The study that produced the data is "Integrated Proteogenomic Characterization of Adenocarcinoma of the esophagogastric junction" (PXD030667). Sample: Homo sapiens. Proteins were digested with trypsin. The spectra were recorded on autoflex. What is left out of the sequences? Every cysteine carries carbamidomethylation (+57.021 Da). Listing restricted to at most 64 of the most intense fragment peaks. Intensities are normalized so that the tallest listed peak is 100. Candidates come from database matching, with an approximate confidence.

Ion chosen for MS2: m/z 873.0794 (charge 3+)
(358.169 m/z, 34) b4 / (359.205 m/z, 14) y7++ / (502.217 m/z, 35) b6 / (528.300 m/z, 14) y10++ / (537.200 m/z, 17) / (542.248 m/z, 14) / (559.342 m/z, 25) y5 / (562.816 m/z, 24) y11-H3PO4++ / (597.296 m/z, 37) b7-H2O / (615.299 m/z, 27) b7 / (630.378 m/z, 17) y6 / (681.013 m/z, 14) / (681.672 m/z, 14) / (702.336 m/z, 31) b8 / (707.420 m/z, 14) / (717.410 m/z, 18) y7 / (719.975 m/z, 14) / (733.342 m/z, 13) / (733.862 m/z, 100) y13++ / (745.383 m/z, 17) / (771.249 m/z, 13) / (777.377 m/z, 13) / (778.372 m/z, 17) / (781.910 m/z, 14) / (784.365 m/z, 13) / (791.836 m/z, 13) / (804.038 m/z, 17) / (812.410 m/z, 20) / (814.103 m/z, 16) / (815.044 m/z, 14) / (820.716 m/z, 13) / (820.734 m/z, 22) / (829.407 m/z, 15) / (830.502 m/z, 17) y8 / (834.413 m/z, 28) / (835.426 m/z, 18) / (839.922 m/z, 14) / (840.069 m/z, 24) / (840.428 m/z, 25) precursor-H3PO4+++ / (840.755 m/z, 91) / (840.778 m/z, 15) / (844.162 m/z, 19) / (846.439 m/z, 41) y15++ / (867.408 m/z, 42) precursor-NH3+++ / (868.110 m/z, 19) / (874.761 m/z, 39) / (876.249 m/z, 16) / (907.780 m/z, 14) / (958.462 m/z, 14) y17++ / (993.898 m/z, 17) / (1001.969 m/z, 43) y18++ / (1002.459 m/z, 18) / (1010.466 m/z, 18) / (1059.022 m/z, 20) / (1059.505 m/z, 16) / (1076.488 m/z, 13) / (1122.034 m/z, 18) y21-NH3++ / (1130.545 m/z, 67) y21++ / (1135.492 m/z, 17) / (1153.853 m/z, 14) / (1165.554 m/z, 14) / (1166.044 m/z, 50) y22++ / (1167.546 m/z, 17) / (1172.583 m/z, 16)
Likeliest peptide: TGQAGSLSGS[+79.9663]PKPFS[+79.9663]PQLSAPITTK
Conf.: 95%
PTMs: phosphorylation on S10 and phosphorylation on S15
Error: -2.8 ppm
Species: Homo sapiens
Observed mass: 2616.216 Da